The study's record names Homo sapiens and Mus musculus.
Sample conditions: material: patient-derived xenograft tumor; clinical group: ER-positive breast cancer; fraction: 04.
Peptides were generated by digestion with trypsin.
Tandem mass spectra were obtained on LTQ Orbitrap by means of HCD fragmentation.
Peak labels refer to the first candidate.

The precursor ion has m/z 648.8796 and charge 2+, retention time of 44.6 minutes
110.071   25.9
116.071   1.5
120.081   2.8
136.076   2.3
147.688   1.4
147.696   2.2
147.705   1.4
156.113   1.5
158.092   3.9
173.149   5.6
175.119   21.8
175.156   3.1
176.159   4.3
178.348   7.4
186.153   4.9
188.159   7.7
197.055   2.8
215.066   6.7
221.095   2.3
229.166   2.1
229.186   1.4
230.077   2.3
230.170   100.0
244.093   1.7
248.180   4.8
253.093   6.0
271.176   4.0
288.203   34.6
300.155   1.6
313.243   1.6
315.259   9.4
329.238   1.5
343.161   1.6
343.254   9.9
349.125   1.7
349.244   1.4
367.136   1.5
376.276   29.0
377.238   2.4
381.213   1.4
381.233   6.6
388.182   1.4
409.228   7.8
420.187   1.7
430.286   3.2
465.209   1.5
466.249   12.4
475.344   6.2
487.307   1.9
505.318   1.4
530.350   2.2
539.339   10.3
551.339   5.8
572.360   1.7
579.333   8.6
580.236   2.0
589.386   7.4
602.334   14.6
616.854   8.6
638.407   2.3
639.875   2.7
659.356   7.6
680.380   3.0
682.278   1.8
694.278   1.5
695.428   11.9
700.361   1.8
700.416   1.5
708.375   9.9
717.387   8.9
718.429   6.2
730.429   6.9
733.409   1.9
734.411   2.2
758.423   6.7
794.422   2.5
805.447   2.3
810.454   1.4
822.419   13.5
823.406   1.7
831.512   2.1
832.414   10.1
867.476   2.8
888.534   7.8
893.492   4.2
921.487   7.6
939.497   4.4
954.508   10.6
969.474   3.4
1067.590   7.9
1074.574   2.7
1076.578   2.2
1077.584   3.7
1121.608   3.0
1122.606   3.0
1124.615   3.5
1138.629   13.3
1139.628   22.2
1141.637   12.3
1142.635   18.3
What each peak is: immonium Y (136.076) | intact tag (230.170) | a1+ (315.259) | b1+ (343.254) | y1+ (376.276) | b2+ (430.286) | b3+ (487.307) | y2+ (539.339) | b4+ (602.334) | y3+ (638.407) | p-H2O++ (639.875) | b5+ (659.356) | y4+ (695.428) | a6+ (730.429) | b6+ (758.423) | y5+ (810.454) | y6+ (867.476) | a7+ (893.492) | b7+ (921.487) | y7+ (954.508)
Peptide: [TMT6plex]-ISGDGVYK[TMT6plex]
P(correct): 0.99
Modified residues: a TMT 6/10/11-plex tag on the N-terminus and a TMT 6/10/11-plex tag on K8
Molecular formula: C53[13C]8H99N11[15N]2O17
Cleavages seen: 7 of 7
Protein: Peptide chain release factor 1, mitochondrial (MTRF1, O75570)
Residues the ladder does not order: none